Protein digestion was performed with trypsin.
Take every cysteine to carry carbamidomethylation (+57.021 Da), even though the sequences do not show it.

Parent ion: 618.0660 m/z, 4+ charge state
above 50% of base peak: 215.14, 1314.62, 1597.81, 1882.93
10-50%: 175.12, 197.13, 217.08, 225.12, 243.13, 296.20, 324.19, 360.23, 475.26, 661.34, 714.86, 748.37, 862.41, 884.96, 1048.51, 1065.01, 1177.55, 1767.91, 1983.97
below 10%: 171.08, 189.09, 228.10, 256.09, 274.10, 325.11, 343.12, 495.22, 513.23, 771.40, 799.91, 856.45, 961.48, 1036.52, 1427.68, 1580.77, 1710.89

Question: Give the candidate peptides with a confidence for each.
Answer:
1. ELVGSTDGLGLIHESVNSWDGKR (almost certain, 99%)

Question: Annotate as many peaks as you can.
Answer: 171.08 -> int. ST-H2O; 175.12 -> y(1); 189.09 -> int. ST; 215.14 -> a(2); 217.08 -> int. TD; 225.12 -> b(2)-H2O; 243.13 -> b(2); 256.09 -> int. TDG-H2O; 274.10 -> int. TDG; 324.19 -> b(3)-H2O; 360.23 -> y(3); 475.26 -> y(4); 661.34 -> y(5); 748.37 -> y(6); 862.41 -> y(7); 961.48 -> y(8); 1048.51 -> y(9); 1177.55 -> y(10); 1314.62 -> y(11); 1427.68 -> y(12); 1580.77 -> y(14)-NH3; 1597.81 -> y(14); 1710.89 -> y(15); 1767.91 -> y(16); 1882.93 -> y(17); 1983.97 -> y(18)

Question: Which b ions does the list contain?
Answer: b2.

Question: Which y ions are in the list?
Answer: y1, y3, y4, y5, y6, y7, y8, y9, y10, y11, y12, y14, y15, y16, y17 and y18.

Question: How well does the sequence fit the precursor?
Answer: m/z calculated: 618.0647. Resulting error: +2.2 ppm.

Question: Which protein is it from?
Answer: Glycoside hydrolase family 125 protein (SMACR_07631, A0A8S8ZT88), residues 505 to 527.